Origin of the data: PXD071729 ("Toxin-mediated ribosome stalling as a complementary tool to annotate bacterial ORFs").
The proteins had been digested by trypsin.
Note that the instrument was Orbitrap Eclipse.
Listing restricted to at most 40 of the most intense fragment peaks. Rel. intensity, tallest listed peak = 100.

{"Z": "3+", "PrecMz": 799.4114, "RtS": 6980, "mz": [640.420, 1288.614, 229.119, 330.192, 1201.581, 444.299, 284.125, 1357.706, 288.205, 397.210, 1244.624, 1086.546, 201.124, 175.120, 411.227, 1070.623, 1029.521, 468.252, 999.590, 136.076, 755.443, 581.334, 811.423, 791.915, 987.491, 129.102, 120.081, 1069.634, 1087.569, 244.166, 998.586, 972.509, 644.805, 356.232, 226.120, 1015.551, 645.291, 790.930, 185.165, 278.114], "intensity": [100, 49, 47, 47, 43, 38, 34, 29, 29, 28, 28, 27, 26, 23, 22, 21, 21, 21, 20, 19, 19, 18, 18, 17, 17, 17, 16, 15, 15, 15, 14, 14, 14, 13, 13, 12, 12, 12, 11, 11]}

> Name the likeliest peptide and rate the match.
VEVSLPADLALSN(+0.98)GGGC(+57.02)DPVGVIR
Estimated probability: 99%
Close rivals: none close

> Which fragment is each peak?
y(1) 175.120 | a(2) 201.124 | b(2) 229.119 | internal PAD 284.125 | y(2) 288.205 | b(4)-H2O 397.210 | y(4) 444.299 | internal PADLA 468.252 | internal PADLAL 581.334 | y(6) 640.420 | y(13)++ 644.805 | y(7) 755.443 | b(8) 811.423 | y(9) 972.509 | y(10) 1029.521 | y(11) 1086.546 | y(12) 1201.581 | y(13) 1288.614